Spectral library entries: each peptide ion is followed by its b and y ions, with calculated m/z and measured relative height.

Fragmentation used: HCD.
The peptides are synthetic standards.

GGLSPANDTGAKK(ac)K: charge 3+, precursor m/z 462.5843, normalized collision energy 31
BEGIN PEAKS
• '115.050','400' b2
• '147.113','500' y1
• '228.134','1899' b3
• '315.166','1500' b4
• '317.218','1200' y2
• '337.713','1500' y6++
• '395.227','200' y7++
• '445.313','500' y3
• '452.248','1200' y8++
• '487.767','2500' y9++
• '516.350','300' y4
• '536.293','10000' y10++
• '573.372','1300' y5
• '579.809','3899' y11++
• '674.420','1700' y6
• '789.446','1000' y7
• '903.489','2100' y8
• '974.527','1700' y9
END PEAKS

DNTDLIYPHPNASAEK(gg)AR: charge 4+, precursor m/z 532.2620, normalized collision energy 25
BEGIN PEAKS
• '175.119','500' y1
• '230.077','3799' b2
• '244.651','300' y3++
• '246.156','1600' y2
• '309.172','500' y4++
• '331.125','700' b3
• '344.690','1000' y5++
• '388.206','200' y6++
• '398.871','400' y10+++
• '431.222','600' y11+++
• '446.152','700' b4
• '485.576','1801' y12+++
• '488.294','2500' y3
• '523.271','2000' y13+++
• '529.273','1899' y9++
• '559.236','600' b5
• '560.965','1200' y14+++
• '597.802','2800' y10++
• '599.308','700' y15+++
• '617.337','2400' y4
• '632.990','500' y16+++
• '646.329','8901' y11++
• '671.005','200' y17+++
• '672.320','500' b6
• '688.374','3501' y5
• '727.860','10000' y12++
• '775.406','500' y6
• '784.402','6499' y13++
• '840.944','2300' y14++
• '846.443','200' y7
• '898.458','800' y15++
• '960.486','200' y8
• '1057.538','1600' y9
END PEAKS

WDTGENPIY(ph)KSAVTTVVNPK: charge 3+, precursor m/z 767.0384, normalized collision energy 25
BEGIN PEAKS
• '244.166','1400' y2
• '302.114','2400' b2
• '358.208','1400' y3
• '403.161','800' b3
• '429.258','500' y8++
• '457.277','1899' y4
• '556.345','2100' y5
• '589.225','1200' b5
• '657.393','4199' y6
• '693.855','1000' y12++
• '703.268','1600' b6
• '721.803','1801' b12++
• '758.441','10000' y7
• '771.337','2500' b13++
• '798.923','5698' y14++
• '855.945','3201' y15++
• '857.509','7300' y8
• '913.405','900' b8
• '920.466','500' y16++
• '921.919','700' b16++
• '928.546','1400' y9
• '948.977','3301' y17++
• '999.501','8198' y18++
• '1015.578','1000' y10
• '1057.014','2700' y19++
• '1156.435','900' b9
END PEAKS

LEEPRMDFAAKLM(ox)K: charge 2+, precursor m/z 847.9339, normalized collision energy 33
BEGIN PEAKS
• '147.113','2106' y1
• '243.134','7632' b2
• '294.148','8687' y2
• '372.177','789' b3
• '407.232','5000' y3
• '535.327','1316' y4
• '545.255','526' b9++
• '606.364','263' y5
• '625.330','789' b5
• '644.821','1316' b11++
• '662.349','3948' y11++
• '701.363','7368' b12++
• '726.871','1053' y12++
• '774.881','1578' b13++
• '824.470','1053' y7
• '871.398','5264' b7
• '1018.466','1578' b8
• '1089.503','4211' b9
• '1160.541','10000' b10
• '1288.635','8159' b11
• '1401.719','2368' b12
END PEAKS